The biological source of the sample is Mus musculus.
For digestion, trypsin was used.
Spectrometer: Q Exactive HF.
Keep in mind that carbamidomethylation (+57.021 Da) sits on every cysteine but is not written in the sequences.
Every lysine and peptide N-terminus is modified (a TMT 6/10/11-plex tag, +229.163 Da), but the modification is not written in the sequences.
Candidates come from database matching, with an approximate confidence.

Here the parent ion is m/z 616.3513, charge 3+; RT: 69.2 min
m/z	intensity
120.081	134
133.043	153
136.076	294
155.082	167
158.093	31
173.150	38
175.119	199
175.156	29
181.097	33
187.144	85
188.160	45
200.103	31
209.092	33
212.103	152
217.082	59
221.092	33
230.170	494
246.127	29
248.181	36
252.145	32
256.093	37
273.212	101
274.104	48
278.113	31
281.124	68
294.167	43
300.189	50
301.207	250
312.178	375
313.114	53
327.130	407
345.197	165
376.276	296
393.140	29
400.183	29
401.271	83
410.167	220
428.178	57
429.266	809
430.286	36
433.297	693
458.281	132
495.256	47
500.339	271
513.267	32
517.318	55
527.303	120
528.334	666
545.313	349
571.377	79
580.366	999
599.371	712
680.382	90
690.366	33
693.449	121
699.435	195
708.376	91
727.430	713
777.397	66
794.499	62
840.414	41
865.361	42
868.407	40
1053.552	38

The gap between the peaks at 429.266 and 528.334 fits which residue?
The residue mass of valine (V) is 99.068, which matches the gap of 99.068.

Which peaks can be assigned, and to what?
y1 +K 376.276 | y2 +G 433.297 | y3 +F 580.366 | y4 +I 693.449 | y5 +T 794.499 | b1 +A 301.207 | b2 +Q 429.266 | b3 +V 528.334 | b4 +A 599.371 | b5 +Q 727.430 | b9 1053.552 | a1 273.212 | a2 401.271 | a3 500.339 | a4 571.377 | a5 699.435 | internal PG 155.082 | internal AQ 200.103 | internal PGG 212.103 | internal DT 217.082 | internal GDT-H2O 256.093 | internal GDT 274.104 | internal PGGD 327.130 | internal PGGDT 428.178 | imm(F) 120.081 | intact tag 230.170

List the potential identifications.
1. AQVAQPGGDTIFGK	99%
Probably mixed in: DLSYCLSGMYDHR (3+), giving y1 175.119 | y2 312.178 | b2 458.281 | b3 545.313 | b4 708.376 | y7 865.361 | b5 868.407